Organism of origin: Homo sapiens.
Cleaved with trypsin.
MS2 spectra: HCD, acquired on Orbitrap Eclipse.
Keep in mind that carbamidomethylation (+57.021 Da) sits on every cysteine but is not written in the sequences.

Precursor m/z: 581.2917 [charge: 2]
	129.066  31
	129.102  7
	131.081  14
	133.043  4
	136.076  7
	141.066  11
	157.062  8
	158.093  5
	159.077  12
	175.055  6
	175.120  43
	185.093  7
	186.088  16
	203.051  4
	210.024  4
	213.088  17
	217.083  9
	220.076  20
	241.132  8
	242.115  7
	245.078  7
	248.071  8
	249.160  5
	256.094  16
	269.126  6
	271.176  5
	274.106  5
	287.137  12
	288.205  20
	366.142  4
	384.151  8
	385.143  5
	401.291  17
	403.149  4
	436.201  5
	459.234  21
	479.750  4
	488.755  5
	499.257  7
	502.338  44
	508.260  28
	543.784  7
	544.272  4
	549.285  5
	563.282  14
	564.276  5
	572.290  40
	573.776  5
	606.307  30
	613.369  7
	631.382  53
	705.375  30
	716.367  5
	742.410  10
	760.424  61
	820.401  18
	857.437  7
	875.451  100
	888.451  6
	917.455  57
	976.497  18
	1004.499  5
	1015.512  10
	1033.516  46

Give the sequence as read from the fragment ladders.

The 2+ precursor ion, m/z 581.2917, has neutral mass 1160.569 Da.

y-ion ladder, read starting at the C-terminus, from H2O plus a proton (19.018):
y1 175.120: +156.102 = R
y2 288.205: +113.085 = L/I
y3 401.291: +113.086 = L/I
y4 502.338: +101.047 = T
y5 631.382: +129.044 = E
y6 760.424: +129.042 = E
y7 875.451: +115.027 = D
y8 976.497: +101.046 = T
y9 1033.516: +57.019 = G
Interval from the last y ion to the full peptide (MH+): 128.06 = tentatively Q, or A + G, order unknown

b ladder, read from the N-terminal end, beginning with a proton (1.007):
b? 129.066: +128.059 = tentatively Q, or A + G, order unknown
b? 186.088: +57.022 = G
b? 287.137: +101.049 = T

What the steps support is <128.059>GTDEETLLR; they leave the rest open. L stands for leucine or isoleucine, which have the same mass.

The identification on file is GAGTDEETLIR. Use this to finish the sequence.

128.059 = GA (calculated 128.059)
Peptide mass: 1160.567 Da (calculated).

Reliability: 99%
Annotated peaks: 129.066 -> b2+, 131.081 -> GT-CO internal, 141.066 -> GT-H2O internal, 158.093 -> a3+, 159.077 -> GT internal, 175.120 -> y1+, 186.088 -> b3+, 217.083 -> TD internal, 245.078 -> DE internal, 256.094 -> GTD-H2O internal, 269.126 -> b4-H2O+, 271.176 -> y2-NH3+, 274.106 -> GTD internal, 287.137 -> b4+, 288.205 -> y2+, 384.151 -> b5-H2O+, 401.291 -> y3+, 403.149 -> GTDE internal, 479.750 -> y8-H2O++, 488.755 -> y8++, 502.338 -> y4+, 508.260 -> y9-H2O++, 543.784 -> y10-H2O++, 544.272 -> y10-NH3++, 572.290 -> precursor-H2O++, 613.369 -> y5-H2O+, 631.382 -> y5+, 742.410 -> y6-H2O+, 760.424 -> y6+, 857.437 -> y7-H2O+, 875.451 -> y7+, 976.497 -> y8+, 1015.512 -> y9-H2O+, 1033.516 -> y9+